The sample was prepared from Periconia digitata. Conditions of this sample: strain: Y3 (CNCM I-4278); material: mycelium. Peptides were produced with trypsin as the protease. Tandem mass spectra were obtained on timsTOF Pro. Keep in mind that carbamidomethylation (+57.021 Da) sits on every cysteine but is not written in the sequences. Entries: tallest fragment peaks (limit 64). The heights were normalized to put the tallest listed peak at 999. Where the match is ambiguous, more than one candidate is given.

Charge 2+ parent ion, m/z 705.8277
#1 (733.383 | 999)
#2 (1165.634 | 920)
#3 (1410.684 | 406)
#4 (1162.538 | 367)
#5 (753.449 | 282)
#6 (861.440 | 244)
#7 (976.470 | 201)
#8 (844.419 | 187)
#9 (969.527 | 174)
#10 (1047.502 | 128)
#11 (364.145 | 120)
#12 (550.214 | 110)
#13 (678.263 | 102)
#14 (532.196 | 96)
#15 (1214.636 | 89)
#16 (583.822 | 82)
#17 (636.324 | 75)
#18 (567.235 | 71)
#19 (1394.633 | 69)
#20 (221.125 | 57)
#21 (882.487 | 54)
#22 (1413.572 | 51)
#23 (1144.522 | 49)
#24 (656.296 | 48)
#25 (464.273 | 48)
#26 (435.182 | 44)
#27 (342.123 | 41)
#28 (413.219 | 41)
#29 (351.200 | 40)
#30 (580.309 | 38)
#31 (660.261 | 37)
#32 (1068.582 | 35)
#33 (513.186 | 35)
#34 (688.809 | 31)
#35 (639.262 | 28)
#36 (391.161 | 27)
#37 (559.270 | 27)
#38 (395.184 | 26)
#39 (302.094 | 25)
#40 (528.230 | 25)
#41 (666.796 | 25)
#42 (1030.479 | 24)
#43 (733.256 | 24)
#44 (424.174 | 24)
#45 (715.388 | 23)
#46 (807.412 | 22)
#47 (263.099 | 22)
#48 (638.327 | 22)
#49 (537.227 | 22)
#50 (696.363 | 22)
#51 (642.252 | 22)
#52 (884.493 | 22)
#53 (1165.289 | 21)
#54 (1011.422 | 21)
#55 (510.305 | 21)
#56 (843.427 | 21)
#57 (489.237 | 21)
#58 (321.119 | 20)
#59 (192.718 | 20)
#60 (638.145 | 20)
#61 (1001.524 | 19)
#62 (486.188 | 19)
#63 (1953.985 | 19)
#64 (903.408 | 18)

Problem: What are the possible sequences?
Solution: TFDADQPGDLGFK
ID confidence: high, 99%

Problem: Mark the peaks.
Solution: y3 351.20 | y6 636.32 | y7 733.38 | y8 861.44 | y9 976.47 | y10 1047.50 | y11 1162.54 | b3 364.15 | b4 435.18 | b5 550.21 | b6 678.26 | y7-H2O 715.39 | y8-H2O 843.43 | y8-NH3 844.42 | y10-NH3 1030.48 | y11-H2O 1144.52 | b5-H2O 532.20 | b6-H2O 660.26 | a2 221.13 | int FD 263.10 | int DAD 302.09